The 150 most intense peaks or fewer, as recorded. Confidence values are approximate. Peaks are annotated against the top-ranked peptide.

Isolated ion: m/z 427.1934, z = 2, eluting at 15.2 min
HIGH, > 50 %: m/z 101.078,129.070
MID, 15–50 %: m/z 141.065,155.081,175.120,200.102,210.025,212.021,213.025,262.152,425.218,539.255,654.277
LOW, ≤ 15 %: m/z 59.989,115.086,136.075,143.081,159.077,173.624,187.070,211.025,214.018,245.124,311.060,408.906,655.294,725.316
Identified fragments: 175.12 = y1 +R; 262.15 = y2 +S; 425.22 = y3 +Y; 539.26 = y4 +N; 654.28 = y5 +D; 725.32 = y6 +A; 200.10 = b3 +GAA; 245.12 = y2-NH3; 136.08 = immonium Y
Candidate peptides:
#1 GAADNYSR	very high
Modified residues: none; Theoretical neutral mass: 852.3726 Da; Cleavages seen: 6 of 7; Protein match: Aspartate--tRNA ligase (aspS, Q04I59); Residues: 324-331; Neutral mass: 852.372 Da; Order not fixed by the main ion series: G1-A2

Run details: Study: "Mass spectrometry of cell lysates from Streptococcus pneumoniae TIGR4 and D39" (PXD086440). Species listed for the study: Streptococcus pneumoniae TIGR4 and Streptococcus pneumoniae D39. Sample conditions: strain: D39; genotype: wild type; material: cell lysate; extract: size-exclusion fractions 4-5, >10 kDa, SDS-PAGE band. Proteolytic enzyme: trypsin. These spectra were measured on Q Exactive HF.